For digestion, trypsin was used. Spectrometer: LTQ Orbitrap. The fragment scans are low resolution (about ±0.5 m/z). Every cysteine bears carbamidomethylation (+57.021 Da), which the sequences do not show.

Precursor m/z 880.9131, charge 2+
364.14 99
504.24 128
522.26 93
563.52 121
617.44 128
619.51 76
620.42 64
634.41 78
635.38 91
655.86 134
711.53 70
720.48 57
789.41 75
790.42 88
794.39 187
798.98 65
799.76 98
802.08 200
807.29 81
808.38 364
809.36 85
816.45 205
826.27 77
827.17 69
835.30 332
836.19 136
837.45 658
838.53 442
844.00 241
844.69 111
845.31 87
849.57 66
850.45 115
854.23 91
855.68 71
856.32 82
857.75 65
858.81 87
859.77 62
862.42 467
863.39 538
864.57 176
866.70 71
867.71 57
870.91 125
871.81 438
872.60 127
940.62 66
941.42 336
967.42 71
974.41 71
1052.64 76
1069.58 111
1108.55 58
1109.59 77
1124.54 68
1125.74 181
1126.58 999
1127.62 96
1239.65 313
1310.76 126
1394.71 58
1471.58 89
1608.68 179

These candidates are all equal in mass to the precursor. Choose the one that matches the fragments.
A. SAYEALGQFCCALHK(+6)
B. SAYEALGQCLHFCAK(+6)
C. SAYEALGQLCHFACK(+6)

Answer: A (SAYEALGQFCCALHK(+6)).

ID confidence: 99%
Annotated peaks:
b5-H2O 504.24
b5 522.26
y5-NH3 or b6-H2O 617.44
y5 634.41
b6 635.38
y11++ 655.86
y12-H2O++ 711.53
y12++ 720.48
y6 794.39
y13++ 802.08
y14++ 837.45
p-H2O++ 871.81
y7 941.42
b9 967.42
y8-NH3 1052.64
y8 1069.58
y9-H2O 1108.55
y9 1126.58
y9 isotope 1127.62
y10 1239.65
y11 1310.76
b13 1471.58
b14 1608.68